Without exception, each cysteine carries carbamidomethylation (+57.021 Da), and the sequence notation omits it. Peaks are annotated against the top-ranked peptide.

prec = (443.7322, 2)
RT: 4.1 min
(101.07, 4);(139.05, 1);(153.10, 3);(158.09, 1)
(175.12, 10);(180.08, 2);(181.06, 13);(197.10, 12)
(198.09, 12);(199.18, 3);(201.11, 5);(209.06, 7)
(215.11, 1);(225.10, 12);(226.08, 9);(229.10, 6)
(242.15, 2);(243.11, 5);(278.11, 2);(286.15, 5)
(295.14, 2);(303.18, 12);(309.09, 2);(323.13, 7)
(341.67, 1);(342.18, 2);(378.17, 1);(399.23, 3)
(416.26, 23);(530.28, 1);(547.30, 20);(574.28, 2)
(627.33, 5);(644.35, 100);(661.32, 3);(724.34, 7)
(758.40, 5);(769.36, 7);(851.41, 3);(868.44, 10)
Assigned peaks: 101.07 = a1, 158.09 = y1-NH3, 175.12 = y1, 201.11 = int(PM-CO), 215.11 = a2, 225.10 = b2-H2O, 226.08 = b2-NH3, 229.10 = int(PM), 242.15 = int(IQ), 243.11 = b2, 286.15 = y2-NH3, 303.18 = y2, 323.13 = b3-NH3, 342.18 = int(PMI), 399.23 = y3-NH3, 416.26 = y3, 530.28 = y4-NH3, 547.30 = y4, 627.33 = y5-NH3, 644.35 = y5, 758.40 = y6
Candidate peptides:
#1 QNPMIQR	0.99
Formula: C36H63N13O11S
Calculated mass: 885.4491 Da
Share of listed intensity explained: 72%
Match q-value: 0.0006
Neutral mass: 885.450 Da

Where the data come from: Proteolytic enzyme: trypsin. Acquisition instrument: Orbitrap Fusion Lumos.